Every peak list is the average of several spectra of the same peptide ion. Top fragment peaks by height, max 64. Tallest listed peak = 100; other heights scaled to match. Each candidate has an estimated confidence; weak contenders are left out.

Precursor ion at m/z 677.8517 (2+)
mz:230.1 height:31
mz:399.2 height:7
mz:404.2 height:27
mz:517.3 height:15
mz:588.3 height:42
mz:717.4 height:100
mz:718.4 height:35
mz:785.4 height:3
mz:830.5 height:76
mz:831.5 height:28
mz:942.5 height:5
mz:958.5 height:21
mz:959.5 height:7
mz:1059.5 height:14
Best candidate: Q(pyro)AITQLEALDNR [0.99]
PTMs: cyclisation to pyroglutamate on Q1
Theoretical neutral mass: 1353.6888 Da
Share of listed intensity explained: 89%
Backbone bonds with an ion: 7 of 11
Source protein: Outer membrane protein assembly factor BamD (bamD, P0AC02)
Protein positions: 50-61
Protein's organism: Escherichia coli
Residues whose order the peaks leave open: Q1-I3, D10-R12
What each peak is: y3 at 404.2; y4 at 517.3; y5 at 588.3; y6 at 717.4; y6 13C at 718.4; y7 at 830.5; y7 13C at 831.5; y8 at 958.5; y8 13C at 959.5; y9 at 1059.5

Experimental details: Biological source: Escherichia coli. Which fragmentation method? HCD. Fragment masses are of low resolution, good to about 0.5 m/z.